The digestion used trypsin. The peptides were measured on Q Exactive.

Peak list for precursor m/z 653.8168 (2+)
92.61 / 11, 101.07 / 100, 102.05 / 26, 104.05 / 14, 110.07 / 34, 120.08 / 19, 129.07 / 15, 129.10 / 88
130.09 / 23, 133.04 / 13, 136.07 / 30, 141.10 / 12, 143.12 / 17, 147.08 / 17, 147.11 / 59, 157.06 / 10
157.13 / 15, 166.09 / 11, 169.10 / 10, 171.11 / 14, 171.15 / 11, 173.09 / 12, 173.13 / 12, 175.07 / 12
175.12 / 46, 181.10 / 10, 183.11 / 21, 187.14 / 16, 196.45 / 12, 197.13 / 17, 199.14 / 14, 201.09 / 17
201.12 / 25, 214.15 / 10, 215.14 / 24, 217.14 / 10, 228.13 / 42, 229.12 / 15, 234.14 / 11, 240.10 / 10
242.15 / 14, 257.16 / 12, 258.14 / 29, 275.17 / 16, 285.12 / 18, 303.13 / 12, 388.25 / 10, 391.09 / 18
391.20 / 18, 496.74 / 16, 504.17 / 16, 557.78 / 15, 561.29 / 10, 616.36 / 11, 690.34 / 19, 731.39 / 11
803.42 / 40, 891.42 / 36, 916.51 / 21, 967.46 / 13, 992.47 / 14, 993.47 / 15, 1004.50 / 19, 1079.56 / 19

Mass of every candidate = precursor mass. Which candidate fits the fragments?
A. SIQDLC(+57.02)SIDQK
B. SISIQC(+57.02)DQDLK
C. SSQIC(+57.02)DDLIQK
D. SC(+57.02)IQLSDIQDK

Choice C (SSQIC(+57.02)DDLIQK). Compare the matched b and y ions: 3 for A, 2 for B, 9 for C and 1 for D.

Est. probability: 0.99
Assignments: imm(Q) (101.07), y1-H2O (129.10), y1-NH3 (130.09), imm(C(cam)) (133.04), a2 (147.08), y1 (147.11), b2-H2O (157.06), b2 (175.07), y2-H2O (257.16), y2-NH3 (258.14), y2 (275.17), b3-H2O (285.12), b3 (303.13), y3 (388.25), internal C(+57.02)DD (391.09), internal IC(+57.02)DD (504.17), y9-H2O++ (557.78), y5 (616.36), y6 (731.39), y7 (891.42), y8 (1004.50)